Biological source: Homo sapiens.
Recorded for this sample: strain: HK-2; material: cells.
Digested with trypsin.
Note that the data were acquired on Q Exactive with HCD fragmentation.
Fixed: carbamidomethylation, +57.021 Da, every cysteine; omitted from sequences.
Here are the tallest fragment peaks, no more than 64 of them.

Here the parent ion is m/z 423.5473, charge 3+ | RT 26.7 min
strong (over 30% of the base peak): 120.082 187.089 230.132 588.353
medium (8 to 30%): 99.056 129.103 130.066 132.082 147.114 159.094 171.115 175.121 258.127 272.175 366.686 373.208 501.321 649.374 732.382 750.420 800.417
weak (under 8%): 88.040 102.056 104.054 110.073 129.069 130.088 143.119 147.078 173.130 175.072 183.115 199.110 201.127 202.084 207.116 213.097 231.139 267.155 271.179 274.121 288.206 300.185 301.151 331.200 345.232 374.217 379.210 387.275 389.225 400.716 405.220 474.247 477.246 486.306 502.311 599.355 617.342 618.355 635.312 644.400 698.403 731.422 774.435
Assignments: 147.114 y1 +K, 171.115 y3++ +PP, 800.417 y7, 400.716 y7++, 474.247 y8++ +F, 175.072 b2 +SS, 129.103 y1-H2O, 130.088 y1-NH3, 147.078 a2, 88.040 immonium D, 104.054 immonium M, 120.082 immonium F
Peptide matches:
1. SSFFGMDRPPK 0.70